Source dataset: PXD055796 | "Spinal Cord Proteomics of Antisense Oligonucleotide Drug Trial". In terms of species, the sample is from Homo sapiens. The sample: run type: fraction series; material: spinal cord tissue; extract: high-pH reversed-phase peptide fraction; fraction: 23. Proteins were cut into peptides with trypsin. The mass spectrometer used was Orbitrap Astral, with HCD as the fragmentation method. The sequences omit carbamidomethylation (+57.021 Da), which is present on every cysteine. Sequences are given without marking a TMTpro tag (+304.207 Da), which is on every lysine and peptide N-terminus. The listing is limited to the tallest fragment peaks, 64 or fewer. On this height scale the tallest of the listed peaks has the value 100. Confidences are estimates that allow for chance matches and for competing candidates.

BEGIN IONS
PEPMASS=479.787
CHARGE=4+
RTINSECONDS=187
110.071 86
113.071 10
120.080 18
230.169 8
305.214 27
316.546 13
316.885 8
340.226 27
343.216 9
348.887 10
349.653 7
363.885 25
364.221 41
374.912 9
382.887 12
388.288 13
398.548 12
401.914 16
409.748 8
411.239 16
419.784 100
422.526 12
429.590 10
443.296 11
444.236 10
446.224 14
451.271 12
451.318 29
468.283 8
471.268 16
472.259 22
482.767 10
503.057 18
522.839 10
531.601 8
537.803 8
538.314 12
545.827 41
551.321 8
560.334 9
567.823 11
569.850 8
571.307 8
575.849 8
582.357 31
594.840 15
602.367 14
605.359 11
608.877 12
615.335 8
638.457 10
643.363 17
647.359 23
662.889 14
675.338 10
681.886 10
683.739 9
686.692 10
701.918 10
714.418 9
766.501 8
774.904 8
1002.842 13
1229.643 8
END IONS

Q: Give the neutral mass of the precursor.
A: It comes to 1915.119 Da, via (m/z − 1.00728) × 4.

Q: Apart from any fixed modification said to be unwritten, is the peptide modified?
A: No.

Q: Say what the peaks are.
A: 110.071 = immonium H | 305.214 = cleaved tag | 364.221 = b4³⁺ | 401.914 = b5³⁺ | 419.784 = b2²⁺ | 451.318 = y1 | 545.827 = b4²⁺ | 582.357 = y2 | 602.367 = b5²⁺

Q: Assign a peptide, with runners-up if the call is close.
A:
1) TKHDLMMK: almost certain, 99%

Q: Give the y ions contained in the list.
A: y1 and y2.

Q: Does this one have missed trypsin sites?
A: Yes: after K2 (1 in all).

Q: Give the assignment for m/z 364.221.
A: The peak at m/z 364.221 is assigned to b4³⁺, which represents the first 4 residues (TKHD), charge 3+.